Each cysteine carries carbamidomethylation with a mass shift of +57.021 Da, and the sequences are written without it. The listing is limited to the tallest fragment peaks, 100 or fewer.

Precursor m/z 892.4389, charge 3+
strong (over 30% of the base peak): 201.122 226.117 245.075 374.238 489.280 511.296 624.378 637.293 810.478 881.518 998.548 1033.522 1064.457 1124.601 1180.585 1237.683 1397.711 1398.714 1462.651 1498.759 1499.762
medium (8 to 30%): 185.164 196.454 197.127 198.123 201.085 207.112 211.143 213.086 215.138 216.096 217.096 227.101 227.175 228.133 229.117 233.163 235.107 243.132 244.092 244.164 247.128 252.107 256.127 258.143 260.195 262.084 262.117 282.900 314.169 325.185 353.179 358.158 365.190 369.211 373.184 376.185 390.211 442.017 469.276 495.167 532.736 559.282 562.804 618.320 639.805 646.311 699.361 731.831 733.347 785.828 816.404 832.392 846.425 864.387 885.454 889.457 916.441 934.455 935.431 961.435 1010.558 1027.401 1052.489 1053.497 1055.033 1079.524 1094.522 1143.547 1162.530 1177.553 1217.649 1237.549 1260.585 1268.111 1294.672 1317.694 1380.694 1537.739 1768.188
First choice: FNKVEDMAELTCLNEASVLHNLK [90%]
PTMs: only the fixed ones
Precursor mass error: -5.5 ppm
Intensity explained: 42%
Cleavages seen: 19 of 22
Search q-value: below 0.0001
Protein match: Myosin-9 (MYH9, A0A671YDP7)
Neutral mass: 2674.295 Da
Order not fixed by the main ion series: F1-N2, S17-V18, L22-K23
Assignments: y2 +LK = 260.195 | y3 +N = 374.238 | y4 +H = 511.296 | y5 +L = 624.378 | y7 +SV = 810.478 | y8 +A = 881.518 | y9 +E = 1010.558 | y10 +N = 1124.601 | y10++ = 562.804 | y11 +L = 1237.683 | y12 +C = 1397.711 | y12++ = 699.361 | y13 +T = 1498.759 | y20++ = 1143.547 | b2 +FN = 262.117 | b3 +K = 390.211 | b4 +V = 489.280 | b5 +E = 618.320 | b6 +D = 733.347 | b7 +M = 864.387 | b8 +A = 935.431 | b9 +E = 1064.457 | b9++ = 532.736 | b10 +L = 1177.553 | b11++ +T = 639.805 | y12-NH3 = 1380.694 | b3-NH3 = 373.184 | b11-H2O = 1260.585 | internal-ASV = 258.143 | internal-AEL = 314.169 | internal-LHN = 365.190 | y12 13C = 1398.714 | y13 13C = 1499.762
Likely interfering peptide: NTHGPGMSMNWPQFEEWSPEASR [z=3] - b2 = 216.096 | y5 = 559.282 | y6 = 646.311 | y7 = 832.392 | y8 = 961.435 | b10 = 1027.401 | y10 = 1237.549 | y12 = 1462.651

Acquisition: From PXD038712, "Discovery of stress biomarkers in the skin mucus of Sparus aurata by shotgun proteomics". Organism(s): Sparus aurata. Conditions of this sample: material: skin mucus; treatment: hypoxia. Digestion was done with trypsin. Acquisition was done on Q Exactive.